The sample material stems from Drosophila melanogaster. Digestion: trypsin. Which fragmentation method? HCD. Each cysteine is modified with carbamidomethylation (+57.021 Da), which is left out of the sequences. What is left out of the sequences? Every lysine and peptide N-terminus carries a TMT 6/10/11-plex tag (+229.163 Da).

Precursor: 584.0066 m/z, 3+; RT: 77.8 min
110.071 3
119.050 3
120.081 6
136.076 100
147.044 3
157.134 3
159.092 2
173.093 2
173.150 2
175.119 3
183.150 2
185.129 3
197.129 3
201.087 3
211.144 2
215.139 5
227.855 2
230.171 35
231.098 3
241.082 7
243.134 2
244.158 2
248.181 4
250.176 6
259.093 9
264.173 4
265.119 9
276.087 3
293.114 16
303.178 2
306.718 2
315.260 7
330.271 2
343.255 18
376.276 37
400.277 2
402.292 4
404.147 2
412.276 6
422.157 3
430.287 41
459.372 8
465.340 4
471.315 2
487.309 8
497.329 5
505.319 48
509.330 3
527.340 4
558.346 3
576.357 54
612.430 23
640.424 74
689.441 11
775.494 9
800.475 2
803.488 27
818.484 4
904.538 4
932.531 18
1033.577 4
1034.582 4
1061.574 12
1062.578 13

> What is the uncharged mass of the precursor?
Computed: 1748.998 Da. Method: (m/z − 1.00728) × 3.

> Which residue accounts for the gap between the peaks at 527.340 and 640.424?
The residue mass of leucine or isoleucine (L/I) is 113.084, which matches the gap of 113.084.

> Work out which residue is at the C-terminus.
K = lysine.

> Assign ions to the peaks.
{"136.076": "Y immonium", "640.424": "b4", "576.357": "y3", "505.319": "y2", "430.287": "b2", "376.276": "y1", "230.171": "whole tag", "803.488": "b5", "612.430": "a4", "932.531": "b6", "343.255": "b1", "293.114": "YE internal", "1062.578": "b7 M+1", "1061.574": "b7", "689.441": "y4", "265.119": "YE-CO internal", "775.494": "a5", "259.093": "EE internal", "487.309": "y2-H2O", "315.260": "a1", "241.082": "EE-H2O internal", "412.276": "b2-H2O", "215.139": "EL-CO internal", "818.484": "y5", "402.292": "a2", "527.340": "b3", "1034.582": "a7 M+1", "1033.577": "a7", "904.538": "a6", "509.330": "b3-H2O", "422.157": "YEE internal", "231.098": "EE-CO internal", "558.346": "y3-H2O", "157.134": "LA-CO internal", "185.129": "LA internal", "201.087": "AE internal", "243.134": "EL internal", "173.093": "AE-CO internal", "183.150": "PI-CO internal", "211.144": "PI internal", "800.475": "y5-H2O", "244.158": "y2-H2O²⁺", "404.147": "YEE-H2O internal"}

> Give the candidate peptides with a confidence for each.
LSPIYEELAEK
P(correct): 99%
Also possible: none close